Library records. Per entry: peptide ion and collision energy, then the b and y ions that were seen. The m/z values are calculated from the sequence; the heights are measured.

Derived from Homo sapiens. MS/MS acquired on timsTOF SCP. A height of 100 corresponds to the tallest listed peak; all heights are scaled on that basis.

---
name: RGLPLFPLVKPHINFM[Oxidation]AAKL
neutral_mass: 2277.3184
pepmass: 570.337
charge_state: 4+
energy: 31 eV
mass: [327.2139, 537.3508, 579.3104, 643.3579, 684.4191, 692.8921, 749.4341, 797.9605, 810.4178, 894.5560, 1121.7194, 1157.6135]
intensity: [52, 62, 29, 65, 40, 26, 100, 55, 21, 71, 35, 45]
assignment: ["b3", "b5", "y10 2+", "y11 2+", "b6", "y12 2+", "y13 2+", "y14 2+", "y7", "b8", "b10", "y10"]

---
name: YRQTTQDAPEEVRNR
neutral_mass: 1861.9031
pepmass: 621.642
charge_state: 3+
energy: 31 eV
mass: [337.1906, 450.2383, 485.7569, 607.2996, 650.3256, 660.2968, 708.3473, 772.3766, 778.3842, 844.9030, 893.4112, 899.4694, 964.4483]
intensity: [37, 71, 100, 30, 39, 51, 13, 39, 35, 67, 32, 42, 47]
assignment: ["y5 2+", "y7 2+", "y8 2+", "y10 2+", "b5", "b11 2+", "y12 2+", "y13 2+", "b6", "b14 2+", "b7", "y7", "b8"]

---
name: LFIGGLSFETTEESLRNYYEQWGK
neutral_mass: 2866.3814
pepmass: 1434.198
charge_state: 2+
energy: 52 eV
mass: [374.2438, 488.2867, 518.2722, 601.3708, 810.3781, 1356.6696]
intensity: [100, 92, 73, 73, 47, 59]
assignment: ["b3", "b5", "y4", "b6", "y6", "y10"]

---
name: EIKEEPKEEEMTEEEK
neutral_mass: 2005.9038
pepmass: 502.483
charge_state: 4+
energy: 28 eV
mass: [276.1554, 318.1478, 405.1980, 492.2558, 500.2715, 534.2406, 621.2985, 629.3141, 635.2883, 766.3287]
intensity: [71, 82, 92, 75, 49, 96, 72, 87, 100, 59]
assignment: ["y2", "y5 2+", "y3", "b8 2+", "b4", "y4", "b10 2+", "b5", "y5", "y6"]

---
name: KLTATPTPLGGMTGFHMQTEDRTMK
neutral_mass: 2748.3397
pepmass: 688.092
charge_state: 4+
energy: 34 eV
mass: [242.1863, 278.1533, 306.6894, 343.2340, 357.2133, 379.2010, 405.7396, 414.2711, 490.7924, 504.7426, 515.3188, 519.3031, 535.3021, 570.2628, 612.3715, 635.3472, 638.7923, 650.3290, 713.4192, 740.8372, 779.3716, 791.3610, 810.4720, 856.8813, 880.4193, 885.3920, 913.9028, 923.5560, 970.4448, 980.5775, 1008.4778, 1018.9712, 1037.5990, 1139.5183, 1276.5773, 1480.6671]
intensity: [16, 20, 27, 16, 22, 20, 27, 14, 23, 25, 82, 31, 22, 9, 12, 13, 25, 12, 65, 13, 12, 32, 19, 39, 28, 51, 100, 13, 15, 11, 31, 40, 10, 9, 14, 4]
assignment: ["b2", "y2", "b6 2+", "b3", "b7 2+", "y3", "b8 2+", "b4", "b10 2+", "y8 2+", "b5", "b11 2+", "y4", "y9 2+", "b6", "b13 2+", "y10 2+", "y5", "b7", "y12 2+", "y6", "y13 2+", "b8", "y14 2+", "y7", "y15 2+", "y16 2+", "b9", "y17 2+", "b10", "y8", "y18 2+", "b11", "y9", "y10", "y12"]

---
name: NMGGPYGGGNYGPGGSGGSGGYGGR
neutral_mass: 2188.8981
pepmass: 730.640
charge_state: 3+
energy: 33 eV
mass: [246.0907, 289.1619, 303.1122, 355.6645, 360.1336, 384.1752, 427.6912, 452.2252, 456.2019, 457.1864, 484.7127, 509.2467, 533.2391, 561.7498, 566.2681, 620.2497, 643.2814, 653.3002, 677.2712, 700.3029, 710.3217, 728.8137, 734.2927, 757.3243, 767.3431, 785.8351, 791.3141, 854.3751, 867.3668, 905.3571, 911.3966, 915.8931, 944.4039, 968.4180, 972.9146, 1065.4708, 1068.4204, 1122.4923, 1125.4418, 1279.5160, 1285.5557, 1336.5375, 1456.6200]
intensity: [11, 9, 10, 10, 16, 14, 8, 12, 16, 2, 10, 19, 100, 56, 25, 19, 21, 12, 4, 12, 25, 15, 8, 7, 32, 15, 18, 30, 5, 22, 13, 9, 8, 16, 11, 27, 10, 14, 18, 10, 4, 9, 5]
assignment: ["b2", "y3", "b3", "y8 2+", "b4", "y9 2+", "y10 2+", "y4", "y11 2+", "b5", "y12 2+", "y5", "y13 2+", "y14 2+", "y6", "b6", "y15 2+", "y7", "b7", "y16 2+", "y8", "y17 2+", "b8", "y18 2+", "y9", "y19 2+", "b9", "y10", "y20 2+", "b10", "y11", "y21 2+", "y22 2+", "y12", "y23 2+", "y13", "b11", "y14", "b12", "b14", "y15", "b15", "y17"]

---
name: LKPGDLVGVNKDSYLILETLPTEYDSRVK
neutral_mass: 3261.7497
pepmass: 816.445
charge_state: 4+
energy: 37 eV
mass: [339.2391, 384.2060, 402.2823, 489.3144, 547.7775, 618.8510, 624.3715, 832.4487, 856.9827, 896.4472, 978.0460, 997.4949, 1028.5698, 1094.5476, 1270.6658]
intensity: [25, 57, 47, 49, 43, 56, 51, 49, 67, 37, 100, 69, 30, 53, 55]
assignment: ["b3", "y6 2+", "y3", "y4", "y9 2+", "b12 2+", "b6", "y14 2+", "b16 2+", "y7", "b18 2+", "y8", "b19 2+", "y9", "y22 2+"]

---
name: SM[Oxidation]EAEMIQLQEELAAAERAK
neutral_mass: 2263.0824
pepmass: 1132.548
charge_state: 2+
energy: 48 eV
mass: [435.1544, 503.2936, 564.1970, 645.3679, 958.5316]
intensity: [63, 69, 100, 42, 89]
assignment: ["b4", "y4", "b5", "y6", "y9"]

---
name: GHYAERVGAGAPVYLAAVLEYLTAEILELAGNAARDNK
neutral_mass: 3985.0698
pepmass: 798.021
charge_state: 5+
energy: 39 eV
mass: [429.1881, 532.2838, 535.2623, 583.7887, 633.3229, 714.8546, 757.4021, 771.3966, 788.4009, 792.9207, 842.4337, 843.4445, 891.9680, 981.5182, 1158.5862, 1271.6703]
intensity: [34, 18, 100, 47, 52, 50, 35, 53, 14, 23, 53, 62, 54, 26, 20, 23]
assignment: ["b4", "y4", "b11 2+", "b12 2+", "b13 2+", "b14 2+", "y14 2+", "b15 2+", "y7", "y15 2+", "b17 2+", "y16 2+", "b18 2+", "y18 2+", "y11", "y12"]

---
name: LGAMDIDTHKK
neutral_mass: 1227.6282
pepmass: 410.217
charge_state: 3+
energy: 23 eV
mass: [275.2078, 371.2163, 428.7298, 488.2173, 494.2500, 513.3143, 529.7686, 558.2793, 628.3413, 741.4254, 856.4523, 987.4928]
intensity: [43, 38, 53, 44, 78, 38, 100, 79, 43, 48, 26, 22]
assignment: ["y2", "y6 2+", "y7 2+", "b5", "y8 2+", "y4", "y9 2+", "y10 2+", "y5", "y6", "y7", "y8"]